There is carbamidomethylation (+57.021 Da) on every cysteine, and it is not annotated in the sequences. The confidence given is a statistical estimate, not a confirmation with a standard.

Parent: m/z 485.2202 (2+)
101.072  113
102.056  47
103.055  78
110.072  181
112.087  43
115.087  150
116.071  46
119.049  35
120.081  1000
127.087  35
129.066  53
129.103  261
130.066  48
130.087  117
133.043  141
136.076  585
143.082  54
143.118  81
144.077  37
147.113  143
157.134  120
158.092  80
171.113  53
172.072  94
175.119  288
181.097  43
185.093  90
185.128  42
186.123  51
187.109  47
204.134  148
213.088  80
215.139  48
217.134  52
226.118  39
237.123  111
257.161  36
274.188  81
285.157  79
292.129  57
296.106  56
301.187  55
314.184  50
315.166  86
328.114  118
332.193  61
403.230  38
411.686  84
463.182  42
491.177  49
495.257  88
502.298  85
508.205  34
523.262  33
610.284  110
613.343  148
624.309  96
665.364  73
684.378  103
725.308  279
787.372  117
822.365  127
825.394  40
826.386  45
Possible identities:
* FPDDYQGK (firm)
Modified residues: none; Molecular formula: C44H60N10O15; Monoisotopic mass: 968.4240 Da; Share of listed intensity explained: 55%; Backbone bonds with an ion: 7 of 7; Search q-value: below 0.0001; Source protein: Trigger factor (tig, Q7WK84); Position in protein: 219-226; Taxon: Bordetella bronchiseptica; Neutral mass: 968.426 Da
Fragment matches: y1 +K = 147.113, y2 +G = 204.134, y3 +Q = 332.193, y4 +Y = 495.257, y5 +D = 610.284, y6 +D = 725.308, y7 +P = 822.365, y7++ = 411.686, y1-H2O = 129.103, y1-NH3 = 130.087, y2-H2O = 186.123, y2-NH3 = 187.109, y3-H2O = 314.184, y3-NH3 = 315.166, a2 = 217.134, PD-CO internal = 185.093, PD internal = 213.088, YQ internal = 292.129, PDD internal = 328.114, PDDY internal = 491.177, imm. Q = 101.072, imm. F = 120.081, imm. Y = 136.076

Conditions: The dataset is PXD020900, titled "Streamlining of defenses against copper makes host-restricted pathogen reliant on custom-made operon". Sample species: Bordetella bronchiseptica. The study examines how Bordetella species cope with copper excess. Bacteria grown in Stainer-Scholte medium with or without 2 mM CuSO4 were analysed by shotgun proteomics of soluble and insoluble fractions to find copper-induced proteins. Conditions of this sample: material: cells; medium: Stainer-Scholte medium. Enzyme used for proteolysis: trypsin. Which instrument? Q Exactive.